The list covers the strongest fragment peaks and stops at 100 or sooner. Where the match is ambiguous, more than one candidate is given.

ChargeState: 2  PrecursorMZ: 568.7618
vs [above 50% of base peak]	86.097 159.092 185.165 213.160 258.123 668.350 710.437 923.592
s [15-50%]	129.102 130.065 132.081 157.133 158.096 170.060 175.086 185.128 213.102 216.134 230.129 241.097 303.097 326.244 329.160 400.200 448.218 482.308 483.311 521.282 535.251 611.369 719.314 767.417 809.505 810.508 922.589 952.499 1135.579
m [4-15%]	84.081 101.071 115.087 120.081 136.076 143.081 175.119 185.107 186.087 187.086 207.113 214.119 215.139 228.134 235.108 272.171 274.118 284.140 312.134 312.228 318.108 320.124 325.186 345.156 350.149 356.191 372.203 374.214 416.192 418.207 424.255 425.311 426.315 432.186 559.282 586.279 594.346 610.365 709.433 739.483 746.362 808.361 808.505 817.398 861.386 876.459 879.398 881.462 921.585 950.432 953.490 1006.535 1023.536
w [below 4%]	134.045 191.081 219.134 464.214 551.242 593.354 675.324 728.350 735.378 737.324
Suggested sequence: WAAAW[Oxidation]SKWD (75%)
Observed mass: 1135.509 Da
Identified fragments: 134.05: y1+ +D | 320.12: y2+ +W | 448.22: y3+ +K | 535.25: y4+ +S | 737.32: y5+ +W[Oxidation] | 808.36: y6+ +A | 879.40: y7+ +A | 950.43: y8+ +A | 258.12: b2+ +WA | 329.16: b3+ +A | 400.20: b4+ +A | 817.40: b7+ +W[Oxidation]SK | 719.31: y5-H2O+ | 861.39: y7-H2O+ | 230.13: a2+ | 372.20: a4+ | 214.12: int AAA | 345.16: int AAW[Oxidation] | 416.19: int AAAW[Oxidation] | 418.21: int W[Oxidation]SK | 432.19: int AAW[Oxidation]S | 84.08: imm(K-NH3) | 159.09: imm(W)

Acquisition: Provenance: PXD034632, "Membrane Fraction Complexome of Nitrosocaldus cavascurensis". The sample was obtained from Candidatus Nitrosocaldus cavascurensis. The study investigates the subunit composition of the archaeal ammonia monooxygenase (AMO) complex using blue-native PAGE complexome profiling of membrane protein complexes. This dataset covers the thermophilic ammonia-oxidizing archaeon Nitrosocaldus cavascurensis, grown as a bioreactor batch culture; selected gel bands from one membrane preparation were analysed by mass spectrometry. Sample details: material: cell membrane fraction; medium: freshwater medium with 1 mM ammonium chloride and 1 mM pyruvate; setting: bioreactor batch culture at 68 °C, pH 7.0; extract: n-dodecyl-beta-D-maltoside solubilized membrane proteins, blue-native PAGE gel bands. The protease here was trypsin. What were the spectra measured on? Q Exactive HF. Multiply charged fragments may be listed at their singly charged m/z, since the data were charge-deconvoluted.